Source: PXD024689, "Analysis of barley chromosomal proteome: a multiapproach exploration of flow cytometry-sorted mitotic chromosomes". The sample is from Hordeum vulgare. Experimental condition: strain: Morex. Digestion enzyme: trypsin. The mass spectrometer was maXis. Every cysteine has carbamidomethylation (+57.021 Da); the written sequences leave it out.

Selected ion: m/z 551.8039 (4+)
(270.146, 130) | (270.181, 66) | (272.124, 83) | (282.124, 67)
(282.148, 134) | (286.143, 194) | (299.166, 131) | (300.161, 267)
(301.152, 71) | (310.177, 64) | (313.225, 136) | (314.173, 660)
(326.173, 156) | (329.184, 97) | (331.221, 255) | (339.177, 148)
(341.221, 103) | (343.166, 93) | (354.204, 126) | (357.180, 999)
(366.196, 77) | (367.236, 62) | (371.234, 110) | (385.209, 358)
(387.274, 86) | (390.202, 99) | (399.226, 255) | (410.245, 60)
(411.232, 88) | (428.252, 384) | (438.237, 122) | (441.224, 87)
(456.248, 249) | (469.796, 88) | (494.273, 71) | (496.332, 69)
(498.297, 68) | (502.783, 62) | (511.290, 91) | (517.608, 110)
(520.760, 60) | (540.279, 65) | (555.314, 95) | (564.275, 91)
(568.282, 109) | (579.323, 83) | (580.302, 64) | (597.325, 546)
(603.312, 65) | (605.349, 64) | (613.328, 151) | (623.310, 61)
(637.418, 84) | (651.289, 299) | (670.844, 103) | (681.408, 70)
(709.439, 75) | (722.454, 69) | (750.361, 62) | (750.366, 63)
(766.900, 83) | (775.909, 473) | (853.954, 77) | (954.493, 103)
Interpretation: VVDALGVPIDGKGALSDHERR
Confidence: near certain, 99%
Mass error: +7.1 ppm
Share of listed intensity explained: 56%
Observed mass: 2203.186 Da
Peak labels: internal-LGV = 270.181, internal-VDA = 286.143, y4 2+ = 299.166, internal-DGK = 301.152, b3 = 314.173, internal-PID = 326.173, internal-GALS = 329.184, y2 = 331.221, internal-ALGV = 341.221, internal-DALG = 357.180, internal-LGVP = 367.236, b4 = 385.209, internal-VDAL = 399.226, b5 = 498.297, internal-PIDGK = 511.290, y14 3+ = 517.608, y9 2+ = 520.760, b6 = 555.314, y4-NH3 = 580.302, y4 = 597.325, y11 2+ = 613.328, y12 2+ = 670.844, y14-H2O 2+ = 766.900, y14 2+ = 775.909, y16 2+ = 853.954